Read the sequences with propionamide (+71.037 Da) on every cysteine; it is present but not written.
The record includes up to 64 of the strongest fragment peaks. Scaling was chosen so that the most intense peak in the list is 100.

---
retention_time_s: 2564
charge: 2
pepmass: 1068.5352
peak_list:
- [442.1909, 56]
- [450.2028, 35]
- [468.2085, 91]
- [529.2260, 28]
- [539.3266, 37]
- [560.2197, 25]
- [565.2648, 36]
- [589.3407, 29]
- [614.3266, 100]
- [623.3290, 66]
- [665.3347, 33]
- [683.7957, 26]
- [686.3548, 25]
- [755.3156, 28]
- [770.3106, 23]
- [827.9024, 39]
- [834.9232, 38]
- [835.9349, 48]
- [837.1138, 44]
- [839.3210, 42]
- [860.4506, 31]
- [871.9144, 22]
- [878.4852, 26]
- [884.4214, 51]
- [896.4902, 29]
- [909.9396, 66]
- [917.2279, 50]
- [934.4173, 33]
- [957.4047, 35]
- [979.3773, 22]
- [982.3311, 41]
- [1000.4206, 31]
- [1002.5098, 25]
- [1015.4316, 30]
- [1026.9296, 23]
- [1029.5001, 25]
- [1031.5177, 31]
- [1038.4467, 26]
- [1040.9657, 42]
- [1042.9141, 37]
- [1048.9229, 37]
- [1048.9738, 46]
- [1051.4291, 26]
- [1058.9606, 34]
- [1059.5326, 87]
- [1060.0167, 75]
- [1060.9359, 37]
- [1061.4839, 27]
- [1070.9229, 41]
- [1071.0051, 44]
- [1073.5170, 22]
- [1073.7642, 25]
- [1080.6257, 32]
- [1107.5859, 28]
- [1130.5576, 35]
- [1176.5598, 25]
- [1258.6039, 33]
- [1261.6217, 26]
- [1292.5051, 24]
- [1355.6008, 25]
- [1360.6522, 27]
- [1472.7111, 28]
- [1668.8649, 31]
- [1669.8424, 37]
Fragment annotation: y6+ = 614.3266, y10+ = 1029.5001, y11+ +T = 1130.5576, y12+ +Q = 1258.6039, y14+ +LT = 1472.7111, y16+ +PV = 1668.8649, y16++ = 834.9232, b5+ = 468.2085, b6+ +P = 565.2648, b11+ = 1107.5859, y20-NH3++ = 1031.5177, b5-H2O+ = 450.2028, b9-H2O+ = 860.4506, precursor-H2O++ = 1059.5326, precursor-NH3++ = 1060.0167
Assignment: GPPSEPVLTQTSEQAPSSAPR (0.90)
Calculated monoisotopic mass: 2135.0495 Da
Intensity explained: 30%
Bond coverage: 7 of 20
From protein: Receptor-type tyrosine-protein phosphatase delta (PTPRD, P23468)
Protein positions: 402-422

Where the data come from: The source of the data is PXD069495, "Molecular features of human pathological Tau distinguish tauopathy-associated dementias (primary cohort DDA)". Sample: Homo sapiens. Sample conditions: material: cerebral cortex; clinical group: Alzheimer disease; extract: sarkosyl-insoluble fraction. Peptides were produced with trypsin as the protease. These spectra were measured on timsTOF Pro.